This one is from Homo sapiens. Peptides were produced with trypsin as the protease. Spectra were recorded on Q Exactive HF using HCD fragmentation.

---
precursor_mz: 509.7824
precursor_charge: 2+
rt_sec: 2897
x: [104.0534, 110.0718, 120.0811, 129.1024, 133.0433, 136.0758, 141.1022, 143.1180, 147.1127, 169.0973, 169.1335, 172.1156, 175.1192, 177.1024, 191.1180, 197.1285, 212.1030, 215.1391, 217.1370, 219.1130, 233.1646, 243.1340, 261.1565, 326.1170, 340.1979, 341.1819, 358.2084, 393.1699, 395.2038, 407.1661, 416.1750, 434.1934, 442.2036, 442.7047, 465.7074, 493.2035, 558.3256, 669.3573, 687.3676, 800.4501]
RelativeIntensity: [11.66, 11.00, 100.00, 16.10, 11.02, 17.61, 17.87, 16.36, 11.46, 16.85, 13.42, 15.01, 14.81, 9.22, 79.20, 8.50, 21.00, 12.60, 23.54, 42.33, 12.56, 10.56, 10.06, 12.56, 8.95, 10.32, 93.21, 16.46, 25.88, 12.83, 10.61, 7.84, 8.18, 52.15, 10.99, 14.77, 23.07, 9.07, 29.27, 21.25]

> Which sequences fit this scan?
1) AFIESLPNK, probability 99%

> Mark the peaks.
120.08	immonium F
129.10	y1-H2O
147.11	y1
191.12	a2
212.10	internal PN
215.14	internal IE-CO
219.11	b2
243.13	internal IE
261.16	y2
340.20	y3-H2O
341.18	y3-NH3
358.21	y3
558.33	y5
669.36	y6-H2O
687.37	y6
800.45	y7

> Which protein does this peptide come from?
ATP-dependent translocase ABCB1 (ABCB1, P08183), residues 1156 to 1164.